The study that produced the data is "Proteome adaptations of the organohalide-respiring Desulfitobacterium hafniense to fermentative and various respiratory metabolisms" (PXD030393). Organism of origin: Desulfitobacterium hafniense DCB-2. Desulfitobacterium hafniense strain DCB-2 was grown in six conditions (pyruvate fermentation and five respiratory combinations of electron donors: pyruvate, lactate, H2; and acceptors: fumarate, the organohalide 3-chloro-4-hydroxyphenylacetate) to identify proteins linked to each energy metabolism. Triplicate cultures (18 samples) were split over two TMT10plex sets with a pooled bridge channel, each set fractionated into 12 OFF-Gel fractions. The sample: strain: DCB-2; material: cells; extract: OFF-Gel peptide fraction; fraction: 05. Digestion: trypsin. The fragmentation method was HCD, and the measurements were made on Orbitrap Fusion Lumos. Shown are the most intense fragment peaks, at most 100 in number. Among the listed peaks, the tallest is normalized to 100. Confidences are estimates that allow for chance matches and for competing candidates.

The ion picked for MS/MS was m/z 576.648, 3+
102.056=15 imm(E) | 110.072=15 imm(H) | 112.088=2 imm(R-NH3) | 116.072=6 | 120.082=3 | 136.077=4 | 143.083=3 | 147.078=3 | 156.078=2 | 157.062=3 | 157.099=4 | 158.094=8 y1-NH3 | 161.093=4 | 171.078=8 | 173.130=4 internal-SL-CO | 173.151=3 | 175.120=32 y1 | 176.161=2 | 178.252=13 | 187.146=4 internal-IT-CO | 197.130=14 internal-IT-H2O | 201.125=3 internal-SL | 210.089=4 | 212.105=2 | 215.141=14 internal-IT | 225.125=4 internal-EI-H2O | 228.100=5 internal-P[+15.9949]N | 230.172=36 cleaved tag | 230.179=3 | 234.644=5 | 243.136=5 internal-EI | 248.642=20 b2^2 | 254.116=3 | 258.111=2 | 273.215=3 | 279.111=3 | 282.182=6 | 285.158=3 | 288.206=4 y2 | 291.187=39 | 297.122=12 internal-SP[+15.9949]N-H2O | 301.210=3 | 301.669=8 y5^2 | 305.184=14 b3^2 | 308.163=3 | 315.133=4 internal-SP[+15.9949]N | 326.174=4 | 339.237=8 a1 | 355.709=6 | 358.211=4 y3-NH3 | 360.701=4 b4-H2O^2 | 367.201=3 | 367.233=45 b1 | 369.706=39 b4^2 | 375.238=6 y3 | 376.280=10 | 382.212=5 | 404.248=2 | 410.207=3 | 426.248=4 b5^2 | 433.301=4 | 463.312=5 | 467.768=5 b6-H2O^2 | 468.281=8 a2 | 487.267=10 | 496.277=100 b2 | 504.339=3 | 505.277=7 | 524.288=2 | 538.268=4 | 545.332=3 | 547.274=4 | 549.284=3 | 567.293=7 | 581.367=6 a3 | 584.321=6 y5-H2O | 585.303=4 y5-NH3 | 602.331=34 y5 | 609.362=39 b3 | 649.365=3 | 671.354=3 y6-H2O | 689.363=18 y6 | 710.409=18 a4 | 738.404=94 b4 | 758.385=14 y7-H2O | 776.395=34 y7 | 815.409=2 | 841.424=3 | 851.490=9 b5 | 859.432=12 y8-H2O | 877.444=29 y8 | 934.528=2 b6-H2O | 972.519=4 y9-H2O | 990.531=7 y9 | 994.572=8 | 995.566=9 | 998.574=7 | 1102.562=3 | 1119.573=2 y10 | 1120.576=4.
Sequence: [+229.1629]-HEIEITSSP[+15.9949]NSLR
Confidence: 40%
Runners-up: n/a